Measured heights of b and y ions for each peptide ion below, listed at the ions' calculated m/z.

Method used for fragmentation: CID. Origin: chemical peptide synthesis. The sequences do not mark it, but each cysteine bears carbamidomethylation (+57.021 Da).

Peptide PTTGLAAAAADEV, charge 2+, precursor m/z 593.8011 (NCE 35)
```text
247.129 | 4 y(2)+
300.155 | 2 b(3)+
362.156 | 16 y(3)+
433.193 | 35 y(4)+
470.261 | 21 b(5)+
504.230 | 84 y(5)+
541.298 | 30 b(6)+
575.267 | 54 y(6)+
612.335 | 46 b(7)+
646.304 | 19 y(7)+
683.372 | 100 b(8)+
717.341 | 15 y(8)+
754.409 | 59 b(9)+
825.446 | 36 b(10)+
887.447 | 3 y(10)+
940.473 | 20 b(11)+
1069.516 | 17 b(12)+
```

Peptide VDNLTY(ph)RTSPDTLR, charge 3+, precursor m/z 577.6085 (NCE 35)
```text
175.119 | 2 y(1)+
215.103 | 7 b(2)+
301.169 | 18 y(5)++
329.146 | 10 b(3)+
344.685 | 2 y(6)++
389.251 | 8 y(3)+
442.230 | 9 b(4)+
471.708 | 6 b(7)++
473.259 | 6 y(8)++
504.278 | 9 y(4)+
522.232 | 7 b(8)++
543.277 | 11 b(5)+
565.748 | 100 b(9)++
594.774 | 28 y(9)++
601.330 | 73 y(5)+
645.298 | 82 y(10)++
671.787 | 3 b(11)++
688.362 | 6 y(6)+
701.840 | 37 y(11)++
722.311 | 2 b(12)++
758.861 | 74 y(12)++
778.853 | 1 b(13)++
789.410 | 2 y(7)+
816.375 | 46 y(13)++
1130.488 | 3 b(9)+
```

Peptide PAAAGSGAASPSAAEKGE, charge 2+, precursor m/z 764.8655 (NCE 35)
```text
240.134 | 15 b(3)+
311.171 | 7 b(4)+
333.177 | 9 y(3)+
368.193 | 4 b(5)+
438.209 | 2 y(9)++
455.225 | 9 b(6)+
462.219 | 12 y(4)+
512.246 | 6 b(7)+
533.257 | 18 y(5)+
537.757 | 5 y(12)++
581.273 | 2 y(13)++
583.283 | 13 b(8)+
604.294 | 14 y(6)+
645.302 | 7 y(15)++
654.321 | 32 b(9)+
680.821 | 13 y(16)++
691.326 | 23 y(7)+
716.339 | 25 y(17)++
741.353 | 44 b(10)+
788.378 | 100 y(8)+
838.405 | 1 b(11)+
875.411 | 86 y(9)+
925.437 | 8 b(12)+
946.448 | 50 y(10)+
996.474 | 19 b(13)+
1017.485 | 20 y(11)+
1067.512 | 14 b(14)+
1074.506 | 34 y(12)+
1161.538 | 20 y(13)+
1196.554 | 35 b(15)+
1218.560 | 50 y(14)+
1289.597 | 22 y(15)+
1324.649 | 4 b(16)+
1360.634 | 17 y(16)+
1431.671 | 2 y(17)+
```

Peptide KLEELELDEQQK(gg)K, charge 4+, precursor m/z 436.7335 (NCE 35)
```text
130.422 | 2 y(2)+++
147.113 | 1 y(1)+
242.186 | 2 b(2)+
250.639 | 1 b(4)++
259.158 | 1 y(3)++
297.151 | 2 y(6)+++
307.181 | 9 b(5)++
323.188 | 3 y(4)++
334.845 | 45 y(7)+++
371.229 | 35 b(3)+
377.860 | 9 y(8)+++
387.709 | 7 y(5)++
389.251 | 3 y(2)+
415.554 | 8 y(9)+++
428.245 | 18 b(7)++
445.222 | 48 y(6)++
485.758 | 3 b(8)++
500.271 | 30 b(4)+
501.764 | 100 y(7)++
517.309 | 3 y(3)+
533.274 | 3 b(12)+++
539.277 | 2 y(12)+++
566.286 | 28 y(8)++
613.356 | 23 b(5)+
614.309 | 10 b(10)++
622.828 | 2 y(9)++
645.368 | 3 y(4)+
742.398 | 21 b(6)+
```

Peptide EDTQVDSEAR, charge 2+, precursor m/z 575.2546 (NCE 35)
```text
175.119 | 8 y(1)+
245.077 | 6 b(2)+
246.156 | 52 y(2)+
346.124 | 4 b(3)+
375.199 | 22 y(3)+
402.696 | 12 y(7)++
453.220 | 22 y(8)++
462.231 | 95 y(4)+
474.183 | 11 b(4)+
510.733 | 7 y(9)++
577.258 | 1 y(5)+
676.326 | 100 y(6)+
688.278 | 6 b(6)+
775.310 | 2 b(7)+
804.385 | 14 y(7)+
904.353 | 4 b(8)+
905.432 | 13 y(8)+
975.390 | 3 b(9)+
```

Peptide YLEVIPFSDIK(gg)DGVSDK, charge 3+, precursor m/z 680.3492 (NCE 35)
```text
277.155 | 9 b(2)+
349.172 | 1 y(3)+
406.197 | 5 b(3)+
488.259 | 1 y(8)++
505.266 | 6 b(4)+
618.350 | 5 b(5)+
620.289 | 2 y(6)+
662.823 | 1 y(11)++
711.349 | 53 y(12)++
767.891 | 15 y(13)++
817.425 | 14 y(14)++
862.471 | 2 b(7)+
881.947 | 100 y(15)++
938.489 | 4 y(16)++
1421.691 | 2 y(12)+
```

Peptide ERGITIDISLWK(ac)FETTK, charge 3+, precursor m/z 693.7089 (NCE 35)
```text
228.632 | 1 b(4)++
239.629 | 2 y(4)++
248.160 | 10 y(2)+
286.151 | 2 b(2)+
313.163 | 4 y(5)++
335.698 | 1 b(6)++
349.208 | 46 y(3)+
393.211 | 6 b(7)++
398.216 | 6 y(6)++
449.753 | 7 b(8)++
456.257 | 3 b(4)+
478.251 | 43 y(4)+
491.256 | 40 y(7)++
493.269 | 18 b(9)++
547.798 | 21 y(8)++
549.811 | 24 b(10)++
557.304 | 6 b(5)+
591.314 | 12 y(9)++
625.319 | 81 y(5)+
642.851 | 25 b(11)++
647.856 | 11 y(10)++
670.388 | 21 b(6)+
705.369 | 2 y(11)++
727.904 | 42 b(12)++
761.911 | 5 y(12)++
785.415 | 19 b(7)+
795.425 | 51 y(6)+
801.438 | 36 b(13)++
812.435 | 3 y(13)++
865.959 | 75 b(14)++
868.977 | 6 y(14)++
897.488 | 7 y(15)++
898.499 | 22 b(8)+
916.483 | 52 b(15)++
967.007 | 47 b(16)++
975.538 | 8 y(16)++
981.504 | 100 y(7)+
985.531 | 17 b(9)+
1094.588 | 13 y(8)+
1098.615 | 27 b(10)+
1181.620 | 9 y(9)+
1284.695 | 4 b(11)+
```

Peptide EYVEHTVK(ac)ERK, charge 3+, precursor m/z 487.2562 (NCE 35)
```text
147.113 | 3 y(1)+
152.111 | 2 y(2)++
216.632 | 1 y(3)++
293.113 | 10 b(2)+
301.685 | 3 y(4)++
303.214 | 30 y(2)+
351.219 | 4 y(5)++
392.182 | 3 b(3)+
401.743 | 12 y(6)++
429.703 | 3 b(7)++
432.257 | 4 y(3)+
470.272 | 38 y(7)++
514.756 | 1 b(8)++
534.793 | 100 y(8)++
579.277 | 6 b(9)++
584.328 | 98 y(9)++
602.362 | 10 y(4)+
657.328 | 12 b(10)++
658.283 | 6 b(5)+
665.859 | 6 y(10)++
701.430 | 1 y(5)+
802.478 | 2 y(6)+
858.399 | 1 b(7)+
```

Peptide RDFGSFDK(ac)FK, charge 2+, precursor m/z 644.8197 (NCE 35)
```text
272.135 | 10 b(2)+
294.181 | 16 y(2)+
419.204 | 3 b(3)+
464.287 | 67 y(3)+
476.225 | 3 b(4)+
498.233 | 3 b(8)++
563.257 | 7 b(5)+
571.767 | 2 b(9)++
579.314 | 6 y(4)+
710.326 | 10 b(6)+
726.382 | 5 y(5)+
813.414 | 2 y(6)+
825.353 | 100 b(7)+
870.436 | 5 y(7)+
995.458 | 61 b(8)+
1017.504 | 18 y(8)+
1132.531 | 6 y(9)+
1142.526 | 46 b(9)+
```

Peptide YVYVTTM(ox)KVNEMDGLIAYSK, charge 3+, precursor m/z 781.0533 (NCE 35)
```text
234.145 | 2 y(2)+
234.626 | 14 y(4)++
263.139 | 11 b(2)+
376.221 | 2 y(7)++
397.208 | 8 y(3)+
426.202 | 14 b(3)+
433.735 | 2 y(8)++
468.245 | 14 y(4)+
499.255 | 2 y(9)++
501.752 | 4 b(8)++
525.271 | 7 b(4)+
551.286 | 5 b(9)++
563.776 | 2 y(10)++
581.329 | 11 y(5)+
608.308 | 7 b(10)++
620.798 | 4 y(11)++
626.318 | 6 b(5)+
670.332 | 2 y(12)++
672.829 | 19 b(11)++
694.413 | 16 y(6)+
727.366 | 5 b(6)+
734.379 | 4 y(13)++
738.349 | 10 b(12)++
751.435 | 17 y(7)+
795.863 | 6 b(13)++
807.897 | 7 y(14)++
824.373 | 4 b(14)++
858.421 | 23 y(15)++
866.462 | 18 y(8)+
874.401 | 4 b(7)+
880.915 | 10 b(15)++
908.945 | 50 y(16)++
937.457 | 13 b(16)++
958.479 | 25 y(17)++
972.976 | 14 b(17)++
997.502 | 13 y(9)+
1002.496 | 2 b(8)+
1040.010 | 100 y(18)++
1054.508 | 7 b(18)++
1089.545 | 2 y(19)++
1098.024 | 3 b(19)++
1101.565 | 5 b(9)+
1126.545 | 2 y(10)+
1215.608 | 3 b(10)+
1240.588 | 6 y(11)+
1344.650 | 1 b(11)+
```

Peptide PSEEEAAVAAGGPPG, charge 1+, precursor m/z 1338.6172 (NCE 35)
```text
443.177 | 6 b(4)+
526.262 | 4 y(7)+
572.220 | 7 b(5)+
625.330 | 8 y(8)+
643.257 | 6 b(6)+
696.367 | 11 y(9)+
714.294 | 18 b(7)+
767.405 | 5 y(10)+
813.362 | 23 b(8)+
884.400 | 27 b(9)+
896.447 | 3 y(11)+
955.437 | 32 b(10)+
1012.458 | 20 b(11)+
1025.490 | 1 y(12)+
1069.480 | 100 b(12)+
1166.532 | 12 b(13)+
1263.585 | 3 b(14)+
```